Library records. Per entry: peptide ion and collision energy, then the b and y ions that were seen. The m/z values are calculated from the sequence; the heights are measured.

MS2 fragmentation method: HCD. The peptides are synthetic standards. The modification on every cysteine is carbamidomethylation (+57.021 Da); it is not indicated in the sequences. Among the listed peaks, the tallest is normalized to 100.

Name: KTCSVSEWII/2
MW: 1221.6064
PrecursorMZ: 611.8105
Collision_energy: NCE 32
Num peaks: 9
132.1019 21 y1
245.1860 24 y2
477.2126 3 b4
489.7211 7 b8 2+
576.2810 15 b5
663.3130 9 b6
792.3557 83 b7
978.4349 100 b8
1091.5190 13 b9

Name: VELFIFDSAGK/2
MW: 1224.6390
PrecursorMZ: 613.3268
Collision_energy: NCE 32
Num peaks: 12
147.1128 18 y1
204.1343 11 y2
229.1183 100 b2
275.1714 8 y3
342.2024 30 b3
362.2034 12 y4
477.2303 19 y5
624.2988 55 y6
737.3828 45 y7
884.4512 48 y8
997.5353 39 y9
1126.5779 9 y10

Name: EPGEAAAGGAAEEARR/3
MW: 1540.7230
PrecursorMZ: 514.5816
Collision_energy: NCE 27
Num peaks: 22
175.1190 2 y1
201.6322 1 y3 2+
227.1026 1 b2
266.1535 1 y4 2+
284.1241 1 b3
330.6748 1 y5 2+
366.1934 1 y6 2+
401.7119 1 y7 2+
402.2572 1 y3
413.1667 1 b4
430.2227 3 y8 2+
458.7334 30 y9 2+
484.2038 1 b5
494.2520 66 y10 2+
529.7705 96 y11 2+
531.2997 1 y4
565.2891 100 y12 2+
629.8104 4 y13 2+
658.3211 33 y14 2+
660.3423 1 y5
706.8475 1 y15 2+
731.3795 1 y6

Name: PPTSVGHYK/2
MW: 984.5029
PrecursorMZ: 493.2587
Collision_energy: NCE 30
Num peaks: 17
147.1128 59 y1
195.1128 4 b2
296.1605 3 b3
310.1761 44 y2
338.6743 37 b7 2+
420.2060 12 b8 2+
444.7323 100 y8 2+
447.2350 5 y3
482.2609 4 b5
504.2565 15 y4
539.2824 9 b6
603.3250 5 y5
676.3413 63 b7
690.3569 35 y6
791.4046 40 y7
839.4046 11 b8
888.4574 98 y8